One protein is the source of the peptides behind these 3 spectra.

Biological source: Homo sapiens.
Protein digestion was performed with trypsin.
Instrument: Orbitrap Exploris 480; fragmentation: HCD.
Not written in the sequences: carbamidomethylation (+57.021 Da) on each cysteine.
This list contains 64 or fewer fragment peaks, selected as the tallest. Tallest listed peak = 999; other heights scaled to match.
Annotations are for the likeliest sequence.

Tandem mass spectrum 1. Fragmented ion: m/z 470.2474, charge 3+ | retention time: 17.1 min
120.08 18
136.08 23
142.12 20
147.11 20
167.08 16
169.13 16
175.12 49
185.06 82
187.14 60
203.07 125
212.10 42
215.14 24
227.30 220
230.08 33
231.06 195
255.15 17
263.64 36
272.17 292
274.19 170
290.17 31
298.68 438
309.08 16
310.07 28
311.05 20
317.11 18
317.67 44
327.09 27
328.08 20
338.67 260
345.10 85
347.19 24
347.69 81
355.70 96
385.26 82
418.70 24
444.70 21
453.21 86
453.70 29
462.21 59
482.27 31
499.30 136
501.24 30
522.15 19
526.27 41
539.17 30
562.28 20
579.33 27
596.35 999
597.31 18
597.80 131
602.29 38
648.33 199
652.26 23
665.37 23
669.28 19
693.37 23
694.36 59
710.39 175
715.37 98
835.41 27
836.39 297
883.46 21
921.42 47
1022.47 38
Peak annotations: y1 (175.12) | a2 (187.14) | b2 (215.14) | y4++ (263.64) | y2 (274.19) | y6++ (347.69) | b5-NH3 (482.27) | b5 (499.30) | y4 (526.27) | y10++ (562.28) | y5 (597.31) | y11++ (597.80) | y12++ (648.33) | y6 (694.36) | b7 (715.37) | b9 (883.46)
Match: LTAGRTDPAHDVR
Match probability: 0.99

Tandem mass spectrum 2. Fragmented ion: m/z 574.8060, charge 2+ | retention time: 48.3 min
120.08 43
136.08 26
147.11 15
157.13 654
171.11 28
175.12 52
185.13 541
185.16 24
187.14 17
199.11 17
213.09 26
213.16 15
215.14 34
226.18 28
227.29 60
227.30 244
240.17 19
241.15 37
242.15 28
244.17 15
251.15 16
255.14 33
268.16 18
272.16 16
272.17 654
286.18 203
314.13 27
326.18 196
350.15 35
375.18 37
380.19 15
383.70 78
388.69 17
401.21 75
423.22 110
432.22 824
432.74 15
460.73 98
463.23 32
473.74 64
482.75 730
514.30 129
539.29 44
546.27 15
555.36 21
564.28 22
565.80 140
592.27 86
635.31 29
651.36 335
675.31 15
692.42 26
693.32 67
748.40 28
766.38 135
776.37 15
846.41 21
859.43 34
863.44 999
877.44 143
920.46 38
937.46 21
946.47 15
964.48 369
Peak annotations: a2 (157.13) | int(TP-CO) (171.11) | y1 (175.12) | b2 (185.13) | int(IT-CO) (187.14) | int(TP) (199.11) | int(PD) (213.09) | int(IT) (215.14) | int(HL) (251.15) | y2-NH3 (255.14) | b3-H2O (268.16) | y2 (272.17) | b3 (286.18) | int(TPD) (314.13) | y5++ (326.18) | int(PDH) (350.15) | int(HLE) (380.19) | y6++ (383.70) | y3 (401.21) | y7-H2O++ (423.22) | y7++ (432.22) | int(PDHL) (463.23) | y8-H2O++ (473.74) | y8++ (482.75) | y4 (514.30) | y9++ (539.29) | parent-H2O++ (565.80) | int(PDHLE) (592.27) | b6 (635.31) | y5 (651.36) | b7 (748.40) | y6 (766.38) | y7-NH3 (846.41) | b8-H2O (859.43) | y7 (863.44) | b8 (877.44) | y8-H2O (946.47) | y8 (964.48)
Match: AITPDHLEPR
Match probability: 0.99

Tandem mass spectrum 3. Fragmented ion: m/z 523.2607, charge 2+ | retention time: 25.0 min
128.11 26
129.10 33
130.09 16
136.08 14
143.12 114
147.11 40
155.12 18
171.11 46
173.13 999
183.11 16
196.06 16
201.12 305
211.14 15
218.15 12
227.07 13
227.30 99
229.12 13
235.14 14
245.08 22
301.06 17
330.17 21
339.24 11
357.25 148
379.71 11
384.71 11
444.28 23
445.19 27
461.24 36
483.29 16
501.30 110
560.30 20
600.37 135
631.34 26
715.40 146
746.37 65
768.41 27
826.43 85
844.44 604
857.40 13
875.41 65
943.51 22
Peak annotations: y1-H2O (129.10) | y1-NH3 (130.09) | a2 (143.12) | y1 (147.11) | b2 (171.11) | y2-NH3 (201.12) | y2 (218.15) | y3-NH3 (330.17) | y4 (461.24) | y5 (560.30) | y6 (631.34) | y7 (746.37) | y8-H2O (857.40) | y8 (875.41)
Match: GLEDAVNEAK
Match probability: 0.99

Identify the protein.
Collagen alpha-1(VI) chain (COL6A1, P12109).

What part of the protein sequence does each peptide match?
GLEDAVNEAK (171-180), AITPDHLEPR (190-199), LTAGRTDPAHDVR (860-872).

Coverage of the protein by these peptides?
A total of 33 of 1028 residues (3%).